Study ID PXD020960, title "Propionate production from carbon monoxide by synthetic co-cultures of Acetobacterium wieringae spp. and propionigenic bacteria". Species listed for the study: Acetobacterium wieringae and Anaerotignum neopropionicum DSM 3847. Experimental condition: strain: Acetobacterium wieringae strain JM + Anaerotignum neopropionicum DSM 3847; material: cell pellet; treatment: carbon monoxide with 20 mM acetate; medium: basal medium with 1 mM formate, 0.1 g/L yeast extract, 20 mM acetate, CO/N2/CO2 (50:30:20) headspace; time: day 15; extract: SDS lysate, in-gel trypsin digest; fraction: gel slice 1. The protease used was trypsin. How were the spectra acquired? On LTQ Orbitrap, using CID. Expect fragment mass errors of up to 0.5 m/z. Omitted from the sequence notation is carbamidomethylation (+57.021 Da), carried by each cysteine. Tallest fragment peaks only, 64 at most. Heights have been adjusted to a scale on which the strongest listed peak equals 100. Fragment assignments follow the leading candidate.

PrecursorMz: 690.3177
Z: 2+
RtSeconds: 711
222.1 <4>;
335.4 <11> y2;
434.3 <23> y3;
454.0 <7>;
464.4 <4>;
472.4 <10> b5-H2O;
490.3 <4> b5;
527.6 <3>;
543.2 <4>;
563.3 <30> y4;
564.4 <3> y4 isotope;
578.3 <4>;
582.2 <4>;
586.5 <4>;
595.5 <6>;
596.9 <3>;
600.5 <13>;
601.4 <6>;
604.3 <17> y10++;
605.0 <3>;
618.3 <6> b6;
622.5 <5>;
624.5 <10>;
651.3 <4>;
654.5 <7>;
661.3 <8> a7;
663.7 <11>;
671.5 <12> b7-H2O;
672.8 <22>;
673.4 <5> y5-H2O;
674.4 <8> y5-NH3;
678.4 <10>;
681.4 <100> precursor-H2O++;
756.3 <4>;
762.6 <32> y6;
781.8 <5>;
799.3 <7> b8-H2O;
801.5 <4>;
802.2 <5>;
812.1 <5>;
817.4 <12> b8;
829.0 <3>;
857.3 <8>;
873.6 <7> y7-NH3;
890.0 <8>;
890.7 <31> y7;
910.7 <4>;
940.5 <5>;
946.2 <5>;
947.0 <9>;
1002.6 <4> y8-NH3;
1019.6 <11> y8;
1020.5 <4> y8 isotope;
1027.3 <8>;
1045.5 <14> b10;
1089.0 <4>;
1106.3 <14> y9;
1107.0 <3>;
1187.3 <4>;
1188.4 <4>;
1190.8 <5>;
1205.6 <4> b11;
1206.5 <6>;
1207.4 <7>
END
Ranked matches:
- TATSEQAQEVCR (high, 99%)
PTMs: only the fixed ones; Formula: C53H90N18O23S; Theoretical neutral mass: 1378.6147 Da; Error: +4.5 ppm; Precursor neutral mass: 1378.621 Da